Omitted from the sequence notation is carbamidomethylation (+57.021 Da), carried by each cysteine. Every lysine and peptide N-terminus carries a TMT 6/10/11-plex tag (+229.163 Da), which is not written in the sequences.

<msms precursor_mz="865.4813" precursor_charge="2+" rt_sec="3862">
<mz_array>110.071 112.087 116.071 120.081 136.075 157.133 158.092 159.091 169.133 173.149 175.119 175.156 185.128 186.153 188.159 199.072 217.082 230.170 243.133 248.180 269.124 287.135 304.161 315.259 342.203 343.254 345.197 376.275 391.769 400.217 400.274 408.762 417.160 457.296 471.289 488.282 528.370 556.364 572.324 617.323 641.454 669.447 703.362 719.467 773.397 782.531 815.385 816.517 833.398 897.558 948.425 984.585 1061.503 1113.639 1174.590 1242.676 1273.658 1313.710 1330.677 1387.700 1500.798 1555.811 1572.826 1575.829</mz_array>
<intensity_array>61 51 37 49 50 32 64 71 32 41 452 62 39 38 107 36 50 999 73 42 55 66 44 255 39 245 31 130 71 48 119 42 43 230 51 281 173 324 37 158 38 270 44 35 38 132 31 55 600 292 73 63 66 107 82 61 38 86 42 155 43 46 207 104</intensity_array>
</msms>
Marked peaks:
230.170,cleaved tag
833.398,y7
175.119,y1
556.364,b4
897.558,b7
488.282,y4
669.447,b5
315.259,a1
343.254,b1
457.296,b3
528.370,a4
617.323,y5
1387.700,y13
782.531,b6
400.274,b2
1113.639,b9
1313.710,b11
1174.590,y10
948.425,y8
243.133,int(LE)
1061.503,y9
287.135,y2-NH3
158.092,y1-NH3
984.585,b8
1242.676,b10
112.087,imm. R-NH3
217.082,int(SE)
400.217,y3-NH3
304.161,y2
417.160,int(SEEA)
1330.677,y12
185.128,int(AL)
342.203,int(LLD)
1273.658,y11
641.454,a5
199.072,int(SE-H2O)
157.133,int(AL-CO)
815.385,y7-H2O
Sequences that fit: {"LGGVLLDSEEALER": "99%"}
PTMs: only the fixed ones; Mass error: +1.1 ppm; Intensity explained: 79%; Cleavages seen: 13 of 13; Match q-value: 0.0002; Measured neutral mass: 1728.948 Da

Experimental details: The peptides result from digestion with trypsin.